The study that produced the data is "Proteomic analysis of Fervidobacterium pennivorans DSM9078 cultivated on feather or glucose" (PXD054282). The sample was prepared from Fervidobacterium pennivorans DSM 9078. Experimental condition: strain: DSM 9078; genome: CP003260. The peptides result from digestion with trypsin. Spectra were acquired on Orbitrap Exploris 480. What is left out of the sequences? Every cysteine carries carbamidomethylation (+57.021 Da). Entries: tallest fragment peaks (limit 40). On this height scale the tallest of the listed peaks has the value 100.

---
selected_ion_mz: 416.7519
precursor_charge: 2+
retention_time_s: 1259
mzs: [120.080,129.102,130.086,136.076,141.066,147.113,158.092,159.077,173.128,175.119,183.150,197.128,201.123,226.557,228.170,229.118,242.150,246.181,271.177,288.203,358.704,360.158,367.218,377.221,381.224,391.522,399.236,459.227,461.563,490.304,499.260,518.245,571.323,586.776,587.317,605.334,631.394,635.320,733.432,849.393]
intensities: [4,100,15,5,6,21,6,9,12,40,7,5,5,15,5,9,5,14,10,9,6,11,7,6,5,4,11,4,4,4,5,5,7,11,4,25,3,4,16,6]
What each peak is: 129.102 (y1-H2O), 605.334 (y5), 147.113 (y1), 733.432 (y6), 130.086 (y1-NH3), 246.181 (y2), 360.158 (internal-DLM), 367.218 (y6²⁺), 358.704 (y6-NH3²⁺), 377.221 (y3), 228.170 (b2), 587.317 (b5), 490.304 (y4), 459.227 (internal-DLMV)
Interpretation: VKDLMVK
Conf.: 99%
Also possible: nothing close
Calculated monoisotopic mass: 831.4888 Da | Explained intensity: 53% | Bonds covered: 6 of 6 | Protein: Flavin-dependent thymidylate synthase (thyX, H9UE68) | Species: Fervidobacterium pennivorans | Neutral mass: 831.489 Da | Order not fixed by the main ion series: none